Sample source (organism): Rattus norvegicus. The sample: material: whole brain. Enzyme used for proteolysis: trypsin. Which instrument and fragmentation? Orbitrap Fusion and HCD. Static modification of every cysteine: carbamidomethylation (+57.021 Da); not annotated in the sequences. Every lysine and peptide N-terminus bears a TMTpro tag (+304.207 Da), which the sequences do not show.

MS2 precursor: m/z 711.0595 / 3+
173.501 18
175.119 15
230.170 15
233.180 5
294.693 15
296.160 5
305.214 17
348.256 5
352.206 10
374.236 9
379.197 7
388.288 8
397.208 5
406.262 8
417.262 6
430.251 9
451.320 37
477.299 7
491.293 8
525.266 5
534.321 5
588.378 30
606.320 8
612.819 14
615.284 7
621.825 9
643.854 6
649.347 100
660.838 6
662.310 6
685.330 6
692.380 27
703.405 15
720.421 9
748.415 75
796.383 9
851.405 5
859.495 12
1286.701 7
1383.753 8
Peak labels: y1 = 451.320; y2 = 588.378; y2 2+ = 294.693; y3 = 703.405; y3 2+ = 352.206; y5 = 859.495; y5 2+ = 430.251; y9 = 1286.701; y9 2+ = 643.854; y10 = 1383.753; y10 2+ = 692.380; b1 = 406.262; b2 = 534.321; b3 = 649.347; b4 = 748.415; a4 = 720.421; internal-PPT = 296.160; internal-PPTT = 397.208; internal-PPTTQ = 525.266; cleaved tag = 305.214
Suggested sequence: TQDVPPTTQGVDHK
Chance of being right: 0.99
Alternative assignments: none found
Modified residues: only the fixed ones; Monoisotopic mass: 2130.1566 Da; Mass error: +0.0 ppm; Share of listed intensity explained: 70%; Cleavages seen: 9 of 13; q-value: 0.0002; Protein match: Roundabout homolog 1 (Robo1, O55005); Species: Rattus norvegicus; Stretches of unproven order: P6-Q9, G10-V11